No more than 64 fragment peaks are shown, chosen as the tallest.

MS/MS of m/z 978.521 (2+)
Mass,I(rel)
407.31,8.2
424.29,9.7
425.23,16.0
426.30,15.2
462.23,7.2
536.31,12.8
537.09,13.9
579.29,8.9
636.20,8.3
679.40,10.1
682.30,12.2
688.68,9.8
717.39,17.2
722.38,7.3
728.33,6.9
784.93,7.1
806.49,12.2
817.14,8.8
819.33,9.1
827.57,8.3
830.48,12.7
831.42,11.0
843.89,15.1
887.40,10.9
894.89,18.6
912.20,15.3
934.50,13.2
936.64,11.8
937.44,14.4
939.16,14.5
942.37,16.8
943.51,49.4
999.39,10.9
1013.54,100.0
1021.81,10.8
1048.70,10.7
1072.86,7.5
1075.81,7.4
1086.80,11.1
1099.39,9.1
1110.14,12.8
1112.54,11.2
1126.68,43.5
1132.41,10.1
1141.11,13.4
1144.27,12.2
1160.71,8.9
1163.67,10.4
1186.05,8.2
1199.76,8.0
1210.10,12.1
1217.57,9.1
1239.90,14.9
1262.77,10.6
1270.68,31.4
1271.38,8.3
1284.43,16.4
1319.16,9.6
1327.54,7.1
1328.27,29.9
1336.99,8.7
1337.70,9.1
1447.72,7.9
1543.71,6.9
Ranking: {"[+42.0106]-DLSM[+15.9949]IVLLPNEIDGLQK": "40%"}
What each peak is: 1013.54 (y9), 943.51 (b8), 1126.68 (y10), 717.39 (b6), 830.48 (b7)

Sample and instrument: Peptides were generated by digestion with trypsin. MS instrument: LTQ Orbitrap Velos. Fragments were measured at unit resolution, so match them within 0.5 m/z.